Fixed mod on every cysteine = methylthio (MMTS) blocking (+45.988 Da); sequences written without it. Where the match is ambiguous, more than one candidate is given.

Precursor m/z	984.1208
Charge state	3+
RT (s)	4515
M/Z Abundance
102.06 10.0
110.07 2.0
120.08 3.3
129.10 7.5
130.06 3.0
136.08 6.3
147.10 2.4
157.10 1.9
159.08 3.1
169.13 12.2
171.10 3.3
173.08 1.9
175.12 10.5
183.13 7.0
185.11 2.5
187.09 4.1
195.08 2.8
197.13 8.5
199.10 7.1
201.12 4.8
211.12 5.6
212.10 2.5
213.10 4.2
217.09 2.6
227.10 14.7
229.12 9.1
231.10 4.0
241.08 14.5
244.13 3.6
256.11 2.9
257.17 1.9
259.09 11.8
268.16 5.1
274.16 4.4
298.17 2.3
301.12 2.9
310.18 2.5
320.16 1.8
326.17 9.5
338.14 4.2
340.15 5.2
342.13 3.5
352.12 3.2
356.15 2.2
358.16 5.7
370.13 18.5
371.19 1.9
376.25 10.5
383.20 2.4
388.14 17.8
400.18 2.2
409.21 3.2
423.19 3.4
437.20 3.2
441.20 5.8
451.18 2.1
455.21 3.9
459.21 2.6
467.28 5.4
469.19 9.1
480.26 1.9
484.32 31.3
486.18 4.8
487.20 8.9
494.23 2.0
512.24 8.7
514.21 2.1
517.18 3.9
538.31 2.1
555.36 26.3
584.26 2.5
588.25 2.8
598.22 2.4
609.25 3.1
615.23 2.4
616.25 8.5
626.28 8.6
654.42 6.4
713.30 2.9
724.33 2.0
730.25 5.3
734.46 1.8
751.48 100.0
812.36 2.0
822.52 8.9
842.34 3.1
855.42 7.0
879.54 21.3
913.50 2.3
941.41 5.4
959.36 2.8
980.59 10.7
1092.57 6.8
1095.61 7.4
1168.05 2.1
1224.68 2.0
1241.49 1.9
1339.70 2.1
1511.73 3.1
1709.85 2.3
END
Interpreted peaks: 175.12 is y1 +R, 484.32 is y4 +PIV, 555.36 is y5 +A, 654.42 is y6 +V, 751.48 is y7 +P, 376.25 is y7^2, 822.52 is y8 +A, 879.54 is y9 +G, 980.59 is y10 +T, 1095.61 is y11 +D, 1339.70 is y13 +DE, 1511.73 is y15 +GD, 1709.85 is y17 +PT, 855.42 is y17^2, 1168.05 is y23^2, 259.09 is b2 +EE, 388.14 is b3 +E, 487.20 is b4 +V, 616.25 is b5 +E, 713.30 is b6 +P, 842.34 is b7 +E, 941.41 is b8 +V, 734.46 is y7-NH3, 241.08 is b2-H2O, 370.13 is b3-H2O, 469.19 is b4-H2O, 102.06 is a1, 231.10 is a2, 588.25 is a5, 157.10 is VG internal, 197.13 is PV internal, 212.10 is NP internal, 229.12 is EV internal, 326.17 is VEP internal, 356.15 is EPE internal, 358.16 is EEV internal, 400.18 is VGEN internal, 455.21 is EVEP internal, 512.24 is PEVGE internal, 615.23 is PTGDDE internal, 626.28 is PEVGEN internal
Putative IDs:
1. EEEVEPEVGENPTGDDEDTGAPVAPIVR - 0.99
Modified residues: none; Elemental formula: C123H192N32O52; Theoretical neutral mass: 2949.3363 Da; Error: +1.4 ppm; Explained intensity: 66%; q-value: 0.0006; Observed mass: 2949.341 Da

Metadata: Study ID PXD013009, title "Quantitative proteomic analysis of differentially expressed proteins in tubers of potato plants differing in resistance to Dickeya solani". Sample organism: Solanum tuberosum. Sample details: material: tuber tissue. Digestion was done with trypsin. Measured on Q Exactive.